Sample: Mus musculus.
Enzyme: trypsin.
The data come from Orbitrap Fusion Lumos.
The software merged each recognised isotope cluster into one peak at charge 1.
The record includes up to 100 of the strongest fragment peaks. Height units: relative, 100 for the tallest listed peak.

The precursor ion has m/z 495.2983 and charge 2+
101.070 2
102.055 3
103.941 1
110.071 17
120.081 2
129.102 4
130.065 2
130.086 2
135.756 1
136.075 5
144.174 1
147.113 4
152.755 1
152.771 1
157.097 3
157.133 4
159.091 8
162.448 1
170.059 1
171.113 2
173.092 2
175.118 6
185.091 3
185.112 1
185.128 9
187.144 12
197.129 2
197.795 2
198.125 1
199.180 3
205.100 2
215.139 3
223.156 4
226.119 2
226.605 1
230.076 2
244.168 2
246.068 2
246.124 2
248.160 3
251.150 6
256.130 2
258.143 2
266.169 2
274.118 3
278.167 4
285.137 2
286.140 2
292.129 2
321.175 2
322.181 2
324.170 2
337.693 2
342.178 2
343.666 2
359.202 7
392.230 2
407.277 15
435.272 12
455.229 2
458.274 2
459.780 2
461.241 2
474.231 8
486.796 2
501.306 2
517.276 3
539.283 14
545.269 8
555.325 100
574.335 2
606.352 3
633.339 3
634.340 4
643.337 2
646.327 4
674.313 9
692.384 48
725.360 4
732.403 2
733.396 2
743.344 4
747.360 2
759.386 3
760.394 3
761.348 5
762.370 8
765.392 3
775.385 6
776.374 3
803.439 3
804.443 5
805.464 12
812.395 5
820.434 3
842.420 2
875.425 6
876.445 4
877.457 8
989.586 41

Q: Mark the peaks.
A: 175.118 y(1), 359.202 y(3), 458.274 y(4), 555.325 y(5), 278.167 y(5)^2, 692.384 y(6), 805.464 y(7), 459.780 y(8)^2, 185.128 b(2), 435.272 b(4), 342.178 y(3)-17, 337.693 y(6)-18^2, 157.133 a(2), 407.277 a(4), 989.586 precursor, 157.097 int PS-28, 185.091 int PS, 197.129 int PV, 223.156 int LH-28, 251.150 int LH, 110.071 Imm-H

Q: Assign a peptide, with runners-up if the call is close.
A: ALLHPVPSR
Chance of being right: 0.99

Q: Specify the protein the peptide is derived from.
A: Elongator complex protein 5 (Elp5, Q99L85), residues 266 to 274.

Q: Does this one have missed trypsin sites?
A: Missed cleavages: none.